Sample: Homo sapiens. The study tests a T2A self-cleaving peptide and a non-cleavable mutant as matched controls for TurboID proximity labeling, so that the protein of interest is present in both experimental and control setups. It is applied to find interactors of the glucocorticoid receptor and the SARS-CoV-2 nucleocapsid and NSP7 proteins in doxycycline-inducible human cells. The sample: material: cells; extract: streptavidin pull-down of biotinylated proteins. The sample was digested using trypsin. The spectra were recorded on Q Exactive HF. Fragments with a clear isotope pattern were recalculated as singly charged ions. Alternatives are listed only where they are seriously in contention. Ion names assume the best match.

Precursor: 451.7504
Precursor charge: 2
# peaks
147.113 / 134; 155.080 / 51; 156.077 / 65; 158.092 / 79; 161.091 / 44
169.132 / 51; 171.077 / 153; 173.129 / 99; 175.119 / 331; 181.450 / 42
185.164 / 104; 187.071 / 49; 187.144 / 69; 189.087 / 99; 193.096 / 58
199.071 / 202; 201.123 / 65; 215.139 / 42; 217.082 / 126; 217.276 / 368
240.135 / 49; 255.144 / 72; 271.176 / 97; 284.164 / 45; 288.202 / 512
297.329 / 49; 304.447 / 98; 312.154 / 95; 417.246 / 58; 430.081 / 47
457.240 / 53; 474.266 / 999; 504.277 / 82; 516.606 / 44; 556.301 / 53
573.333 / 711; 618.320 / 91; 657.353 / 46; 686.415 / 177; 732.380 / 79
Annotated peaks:
y1 +R 175.119
y2 +I 288.202
y3 +E 417.246
y4 +G 474.266
y5 +V 573.333
y6 +I 686.415
b2 +ES 217.082
y1-NH3 158.092
y2-NH3 271.176
y4-NH3 457.240
b2-H2O 199.071
b3-H2O 312.154
a2 189.087
int(SI-CO) 173.129
int(GE) 187.071
int(SI) 201.123
Candidates, best first:
1. ESIVGEIR (confident)
Formula: C38H67N11O14
Explained intensity: 66%
Backbone bonds with an ion: 6 of 7
Organism: Homo sapiens
Observed mass: 901.486 Da
Residues the ladder does not order: E1-S2